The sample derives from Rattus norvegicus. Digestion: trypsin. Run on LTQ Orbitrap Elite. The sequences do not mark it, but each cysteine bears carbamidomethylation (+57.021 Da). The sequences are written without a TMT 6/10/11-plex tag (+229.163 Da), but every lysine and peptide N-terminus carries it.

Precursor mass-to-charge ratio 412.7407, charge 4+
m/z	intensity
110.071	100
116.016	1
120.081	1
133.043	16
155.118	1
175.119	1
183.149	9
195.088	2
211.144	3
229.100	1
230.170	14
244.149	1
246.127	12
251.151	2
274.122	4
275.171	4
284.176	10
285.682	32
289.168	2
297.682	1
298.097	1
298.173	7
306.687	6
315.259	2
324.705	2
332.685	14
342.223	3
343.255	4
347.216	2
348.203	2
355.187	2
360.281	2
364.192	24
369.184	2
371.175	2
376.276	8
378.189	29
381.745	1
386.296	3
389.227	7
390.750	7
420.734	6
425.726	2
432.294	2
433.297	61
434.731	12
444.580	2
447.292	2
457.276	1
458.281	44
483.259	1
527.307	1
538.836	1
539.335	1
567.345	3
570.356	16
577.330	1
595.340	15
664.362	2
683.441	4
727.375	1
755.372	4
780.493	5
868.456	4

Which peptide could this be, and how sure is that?
LDHCLPLHGK
Confidence: 99%

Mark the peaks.
110.071 H immonium
133.043 C(cam) immonium
183.149 int LP-CO
195.088 int HG
211.144 int LP
230.170 intact tag
246.127 int CL-CO
251.151 int LH
274.122 int CL
285.682 y3^2
289.168 b3-H2O^2
298.097 int HC
298.173 b3^2
315.259 a1
342.223 y4^2
343.255 b1
348.203 int PLH
369.184 b4-H2O^2
371.175 int CLP
376.276 y1
378.189 b4^2
390.750 y5^2
425.726 b5-H2O^2
433.297 y2
434.731 b5^2
447.292 y6^2
458.281 b2
483.259 b6^2
527.307 y7^2
567.345 a3
570.356 y3
577.330 b3-H2O
595.340 b3
683.441 y4
727.375 a4
755.372 b4
780.493 y5
868.456 b5